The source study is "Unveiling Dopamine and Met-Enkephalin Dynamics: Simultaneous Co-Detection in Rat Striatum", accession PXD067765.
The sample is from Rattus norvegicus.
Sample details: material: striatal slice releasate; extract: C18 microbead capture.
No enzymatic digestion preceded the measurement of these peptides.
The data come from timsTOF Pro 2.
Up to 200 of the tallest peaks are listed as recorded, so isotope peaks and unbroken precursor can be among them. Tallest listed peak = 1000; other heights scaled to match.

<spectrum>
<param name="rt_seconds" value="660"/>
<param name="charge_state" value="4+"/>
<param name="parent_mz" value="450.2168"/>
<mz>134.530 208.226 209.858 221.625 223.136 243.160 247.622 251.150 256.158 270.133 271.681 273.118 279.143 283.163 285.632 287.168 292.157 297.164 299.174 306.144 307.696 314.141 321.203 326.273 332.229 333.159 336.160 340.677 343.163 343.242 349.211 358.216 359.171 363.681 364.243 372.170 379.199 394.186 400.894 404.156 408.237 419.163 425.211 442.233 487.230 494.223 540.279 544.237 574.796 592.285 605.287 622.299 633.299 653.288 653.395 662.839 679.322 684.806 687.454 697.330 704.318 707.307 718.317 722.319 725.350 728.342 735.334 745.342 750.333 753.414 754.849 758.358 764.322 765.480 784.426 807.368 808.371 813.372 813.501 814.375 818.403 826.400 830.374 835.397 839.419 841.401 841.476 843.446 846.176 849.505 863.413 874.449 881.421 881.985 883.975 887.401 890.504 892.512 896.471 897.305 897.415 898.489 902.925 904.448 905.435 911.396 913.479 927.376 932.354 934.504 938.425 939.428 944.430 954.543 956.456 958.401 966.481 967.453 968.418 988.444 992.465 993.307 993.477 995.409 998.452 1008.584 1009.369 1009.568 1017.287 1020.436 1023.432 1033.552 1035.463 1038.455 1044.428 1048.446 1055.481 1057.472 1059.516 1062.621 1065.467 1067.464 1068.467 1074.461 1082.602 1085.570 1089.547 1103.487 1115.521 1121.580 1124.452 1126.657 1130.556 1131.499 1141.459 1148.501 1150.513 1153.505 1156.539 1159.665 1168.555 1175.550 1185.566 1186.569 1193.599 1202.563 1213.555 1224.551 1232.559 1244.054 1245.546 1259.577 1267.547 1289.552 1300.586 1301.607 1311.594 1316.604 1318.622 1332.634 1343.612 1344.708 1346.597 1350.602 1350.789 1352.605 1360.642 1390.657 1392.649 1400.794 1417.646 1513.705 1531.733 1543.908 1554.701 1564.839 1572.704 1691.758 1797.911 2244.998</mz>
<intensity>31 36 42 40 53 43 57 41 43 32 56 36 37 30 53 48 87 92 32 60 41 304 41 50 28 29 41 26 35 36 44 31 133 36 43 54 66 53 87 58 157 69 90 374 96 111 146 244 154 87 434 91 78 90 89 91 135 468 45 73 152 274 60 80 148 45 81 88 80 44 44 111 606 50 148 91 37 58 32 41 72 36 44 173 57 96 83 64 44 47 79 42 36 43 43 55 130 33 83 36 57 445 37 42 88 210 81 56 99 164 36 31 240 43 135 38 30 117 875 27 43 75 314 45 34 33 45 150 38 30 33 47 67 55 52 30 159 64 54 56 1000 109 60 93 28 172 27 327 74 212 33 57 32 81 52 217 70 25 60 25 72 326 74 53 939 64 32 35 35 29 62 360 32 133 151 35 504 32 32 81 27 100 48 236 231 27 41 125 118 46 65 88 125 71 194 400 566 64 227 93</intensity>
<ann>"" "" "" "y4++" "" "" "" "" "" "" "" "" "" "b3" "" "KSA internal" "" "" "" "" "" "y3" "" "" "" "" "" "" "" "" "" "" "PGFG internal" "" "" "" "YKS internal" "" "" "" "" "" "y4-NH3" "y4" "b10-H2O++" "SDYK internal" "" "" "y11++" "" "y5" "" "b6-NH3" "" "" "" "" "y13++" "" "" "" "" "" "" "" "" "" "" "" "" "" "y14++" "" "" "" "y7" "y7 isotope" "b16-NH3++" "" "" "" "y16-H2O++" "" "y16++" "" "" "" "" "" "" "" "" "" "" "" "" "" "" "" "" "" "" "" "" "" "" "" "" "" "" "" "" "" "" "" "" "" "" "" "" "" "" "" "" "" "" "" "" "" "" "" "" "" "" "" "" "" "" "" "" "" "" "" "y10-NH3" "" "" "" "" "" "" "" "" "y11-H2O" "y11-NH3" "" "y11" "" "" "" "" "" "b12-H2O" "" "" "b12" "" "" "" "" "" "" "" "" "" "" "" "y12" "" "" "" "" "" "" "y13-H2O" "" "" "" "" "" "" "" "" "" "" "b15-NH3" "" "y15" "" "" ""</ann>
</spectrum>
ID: KPGFGYGGRASDYKSAH [0.99]
Elemental formula: C80H116N24O24 | Calculated mass: 1796.8594 Da | Share of listed intensity explained: 28% | Cleavages seen: 10 of 16 | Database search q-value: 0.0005 | Taxon: Rattus norvegicus | Measured neutral mass: 1796.838 Da | Order not fixed by the main ion series: G7-A10, S11-D12, S15-H17